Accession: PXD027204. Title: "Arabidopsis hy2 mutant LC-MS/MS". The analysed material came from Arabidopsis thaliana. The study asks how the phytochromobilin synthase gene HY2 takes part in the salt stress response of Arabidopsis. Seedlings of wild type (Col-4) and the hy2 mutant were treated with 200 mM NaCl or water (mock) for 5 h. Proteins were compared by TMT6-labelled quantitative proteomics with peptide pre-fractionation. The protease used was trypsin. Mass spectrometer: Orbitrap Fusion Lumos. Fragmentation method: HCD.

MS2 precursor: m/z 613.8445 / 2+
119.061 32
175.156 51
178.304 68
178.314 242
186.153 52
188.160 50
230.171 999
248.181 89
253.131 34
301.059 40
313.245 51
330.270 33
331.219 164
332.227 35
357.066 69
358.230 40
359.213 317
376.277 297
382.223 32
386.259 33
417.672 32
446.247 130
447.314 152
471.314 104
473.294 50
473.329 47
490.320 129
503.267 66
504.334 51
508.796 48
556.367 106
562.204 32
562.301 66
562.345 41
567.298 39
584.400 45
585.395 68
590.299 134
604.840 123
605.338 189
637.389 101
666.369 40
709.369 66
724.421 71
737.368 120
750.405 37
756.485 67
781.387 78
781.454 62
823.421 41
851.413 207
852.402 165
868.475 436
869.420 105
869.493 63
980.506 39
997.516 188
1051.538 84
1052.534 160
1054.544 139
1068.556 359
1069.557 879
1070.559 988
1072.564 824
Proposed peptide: (tmt)-ESGSFNK(tmt)
Confidence in the match: 0.99
Explained intensity: 37%
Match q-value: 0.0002
Measured neutral mass: 1225.674 Da
Peak labels:
119.061 32 ?
175.156 51 ?
178.304 68 ?
178.314 242 ?
186.153 52 ?
188.160 50 ?
230.171 999 intact tag
248.181 89 ?
253.131 34 ?
301.059 40 ?
313.245 51 ?
330.270 33 ?
331.219 164 a1
332.227 35 ?
357.066 69 ?
358.230 40 ?
359.213 317 b1
376.277 297 y1
382.223 32 y5-H2O²⁺
386.259 33 ?
417.672 32 ?
446.247 130 b2
447.314 152 ?
471.314 104 ?
473.294 50 y2-NH3
473.329 47 ?
490.320 129 y2
503.267 66 b3
504.334 51 ?
508.796 48 ?
556.367 106 ?
562.204 32 ?
562.301 66 a4
562.345 41 ?
567.298 39 ?
584.400 45 ?
585.395 68 ?
590.299 134 b4
604.840 123 parent-H2O²⁺
605.338 189 ?
637.389 101 y3
666.369 40 ?
709.369 66 a5
724.421 71 y4
737.368 120 b5
750.405 37 ?
756.485 67 ?
781.387 78 ?
781.454 62 ?
823.421 41 a6
851.413 207 b6
852.402 165 ?
868.475 436 y6
869.420 105 ?
869.493 63 ?
980.506 39 ?
997.516 188 ?
1051.538 84 ?
1052.534 160 ?
1054.544 139 ?
1068.556 359 ?
1069.557 879 ?
1070.559 988 ?
1072.564 824 ?